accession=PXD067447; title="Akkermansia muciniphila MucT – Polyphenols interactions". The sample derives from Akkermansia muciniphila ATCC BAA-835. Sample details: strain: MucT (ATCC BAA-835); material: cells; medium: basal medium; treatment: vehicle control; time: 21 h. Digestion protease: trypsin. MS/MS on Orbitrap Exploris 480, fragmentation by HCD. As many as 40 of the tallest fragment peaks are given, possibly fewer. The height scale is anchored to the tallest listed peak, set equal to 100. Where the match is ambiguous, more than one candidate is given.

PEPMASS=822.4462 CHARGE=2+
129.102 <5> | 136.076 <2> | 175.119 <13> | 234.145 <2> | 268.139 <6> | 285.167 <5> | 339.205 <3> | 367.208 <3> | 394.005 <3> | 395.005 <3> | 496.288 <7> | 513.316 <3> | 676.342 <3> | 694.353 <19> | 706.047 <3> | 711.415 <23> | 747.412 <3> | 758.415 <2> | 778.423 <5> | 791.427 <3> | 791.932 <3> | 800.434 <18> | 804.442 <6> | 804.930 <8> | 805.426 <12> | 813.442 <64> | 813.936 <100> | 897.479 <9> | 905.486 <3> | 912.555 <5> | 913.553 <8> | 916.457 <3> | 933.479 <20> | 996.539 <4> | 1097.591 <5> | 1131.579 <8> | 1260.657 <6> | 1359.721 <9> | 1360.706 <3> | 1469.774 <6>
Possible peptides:
1) QRVYTVGEPTPLQR	99%
Modified residues: none | Chemical formula: C72H118N22O22 | Monoisotopic mass: 1642.8791 Da | Error: -0.8 ppm | Bonds covered: 10 of 13 | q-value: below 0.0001 | Taxon: Akkermansia muciniphila | Observed mass: 1642.878 Da | Order taken from the database: P9-T10, P11-Q13
Peaks accounted for:
136.08	immonium Y
175.12	y(1)
268.14	b(2)-NH3
285.17	b(2)
339.21	internal PLQ
367.21	b(3)-NH3
496.29	y(4)-NH3
513.32	y(4)
711.42	y(6)
747.41	b(6)
758.42	y(13)^2
804.44	b(7)
813.44	prec-H2O^2
813.94	prec-NH3^2
897.48	y(8)
905.49	a(8)
916.46	b(8)-NH3
933.48	b(8)
996.54	y(9)
1097.59	y(10)
1131.58	b(10)
1260.66	y(11)
1359.72	y(12)
1469.77	b(13)